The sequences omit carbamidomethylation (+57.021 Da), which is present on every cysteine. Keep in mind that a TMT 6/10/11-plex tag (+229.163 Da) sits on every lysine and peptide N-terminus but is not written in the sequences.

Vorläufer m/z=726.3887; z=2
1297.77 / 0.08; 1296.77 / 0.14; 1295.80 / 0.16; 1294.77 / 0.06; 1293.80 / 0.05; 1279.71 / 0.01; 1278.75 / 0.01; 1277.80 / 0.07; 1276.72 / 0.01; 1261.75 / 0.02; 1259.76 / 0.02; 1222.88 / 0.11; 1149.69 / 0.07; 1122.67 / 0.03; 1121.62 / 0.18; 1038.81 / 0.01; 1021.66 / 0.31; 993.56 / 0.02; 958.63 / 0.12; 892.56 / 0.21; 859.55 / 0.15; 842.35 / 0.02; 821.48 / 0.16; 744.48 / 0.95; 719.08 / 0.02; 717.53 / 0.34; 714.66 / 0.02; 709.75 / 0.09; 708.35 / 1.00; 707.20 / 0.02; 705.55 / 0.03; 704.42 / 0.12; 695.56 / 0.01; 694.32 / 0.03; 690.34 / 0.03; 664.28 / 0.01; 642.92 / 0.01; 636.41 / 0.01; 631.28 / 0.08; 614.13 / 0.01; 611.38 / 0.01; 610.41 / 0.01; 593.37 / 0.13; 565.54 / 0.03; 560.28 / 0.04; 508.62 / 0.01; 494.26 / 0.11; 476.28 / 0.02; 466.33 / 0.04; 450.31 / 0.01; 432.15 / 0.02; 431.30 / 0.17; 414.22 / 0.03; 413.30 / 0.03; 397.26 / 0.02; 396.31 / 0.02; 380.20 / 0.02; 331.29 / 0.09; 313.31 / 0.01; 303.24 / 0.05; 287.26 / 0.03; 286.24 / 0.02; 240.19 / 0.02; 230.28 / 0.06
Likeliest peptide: TYVDLAEQQR
Assignment confidence: 0.99
Not ruled out: nothing close
PTMs: only the fixed ones | Chemical formula: C60[13C]4H103N16[15N]O21 | Calculated monoisotopic mass: 1450.7619 Da | Cleavages seen: 9 of 9 | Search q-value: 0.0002 | Source protein: Alpha-actinin A (PAPYR_10900, A0ABQ8U4V7) | Residues: 663-672 | Organism: Paratrimastix pyriformis | Order not fixed by the main ion series: none
Assignments:
ion	m/z
y2-NH3	286.24
b1	331.29
y3-H2O	413.30
y3-NH3	414.22
y3	431.30
y3 isotope	432.15
a2	466.33
b2	494.26
y4	560.28
a3	565.54
b3	593.37
y5	631.28
b4-H2O	690.34
b4	708.35
precursor-H2O++	717.53
y6	744.48
b5	821.48
y7	859.55
b6	892.56
y8	958.63
a7	993.56
b7	1021.66
y9	1121.62
y9 isotope	1122.67
b8	1149.69
b9-H2O	1259.76
b9	1277.80
b9 isotope	1278.75

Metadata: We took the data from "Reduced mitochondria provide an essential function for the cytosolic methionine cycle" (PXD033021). The sample originates from Paratrimastix pyriformis. Recorded for this sample: material: cells; tmt channels: differential centrifugation subcellular fractions (LOPIT). Peptides were produced with trypsin as the protease. Instrument: Orbitrap Fusion; fragmentation: CID. Fragment masses are of low resolution, good to about 0.5 m/z.